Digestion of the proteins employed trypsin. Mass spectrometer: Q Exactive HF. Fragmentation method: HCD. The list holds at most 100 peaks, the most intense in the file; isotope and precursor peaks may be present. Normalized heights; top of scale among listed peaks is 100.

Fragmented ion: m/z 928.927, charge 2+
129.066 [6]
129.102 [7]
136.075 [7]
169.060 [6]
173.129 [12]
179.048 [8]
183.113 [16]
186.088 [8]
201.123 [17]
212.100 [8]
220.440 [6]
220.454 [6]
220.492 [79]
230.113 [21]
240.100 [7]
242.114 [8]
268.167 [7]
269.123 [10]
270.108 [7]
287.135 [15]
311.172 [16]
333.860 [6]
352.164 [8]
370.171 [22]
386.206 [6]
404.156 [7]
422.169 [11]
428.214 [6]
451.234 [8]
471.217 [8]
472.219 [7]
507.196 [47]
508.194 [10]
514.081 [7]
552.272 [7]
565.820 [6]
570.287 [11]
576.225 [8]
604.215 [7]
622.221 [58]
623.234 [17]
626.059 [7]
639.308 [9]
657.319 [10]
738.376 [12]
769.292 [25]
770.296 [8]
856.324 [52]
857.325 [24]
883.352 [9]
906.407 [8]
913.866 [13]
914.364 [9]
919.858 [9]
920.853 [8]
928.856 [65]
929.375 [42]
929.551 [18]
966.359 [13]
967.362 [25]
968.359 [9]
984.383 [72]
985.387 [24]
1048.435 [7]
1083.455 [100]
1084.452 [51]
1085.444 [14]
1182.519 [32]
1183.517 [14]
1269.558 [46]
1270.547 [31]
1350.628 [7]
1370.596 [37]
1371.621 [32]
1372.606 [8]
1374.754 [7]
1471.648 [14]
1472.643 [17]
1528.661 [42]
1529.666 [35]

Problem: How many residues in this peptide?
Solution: Length: 17 residues.

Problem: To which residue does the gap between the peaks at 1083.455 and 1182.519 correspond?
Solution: Difference 99.064, in line with valine (V) (residue mass 99.068).

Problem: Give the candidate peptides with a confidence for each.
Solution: VTQGTTSVVQSFN(+0.98)RGDC(+57.02) - 98%

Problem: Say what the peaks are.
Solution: a2 = 173.129 | y1 = 179.048 | b2-H2O = 183.113 | int(QG) = 186.088 | b2 = 201.123 | int(TQ-H2O) = 212.100 | int(TQ) = 230.113 | int(TQG-H2O) = 269.123 | int(TQG) = 287.135 | b3-H2O = 311.172 | b4 = 386.206 | y4 = 507.196 | y4 13C = 508.194 | b6-H2O = 570.287 | y5-H2O = 604.215 | y5 = 622.221 | b7-H2O = 657.319 | y6 = 769.292 | y6 13C = 770.296 | y7 = 856.324 | y7 13C = 857.325 | y8-H2O = 966.359 | y8-NH3 = 967.362 | y8-NH3 13C = 968.359 | y8 = 984.383 | y8 13C = 985.387 | y9 = 1083.455 | y9 13C = 1084.452 | y10 = 1182.519 | y10 13C = 1183.517 | y11 = 1269.558 | b13 = 1350.628 | y12 = 1370.596 | y13 = 1471.648 | y13 13C = 1472.643 | y14 = 1528.661 | y14 13C = 1529.666

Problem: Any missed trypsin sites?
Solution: 1 left uncut: after R14.

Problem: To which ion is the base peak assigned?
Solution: That's y9 at m/z 1083.455, in other words the last 9 residues (VQSFNRGDC), charge 1+.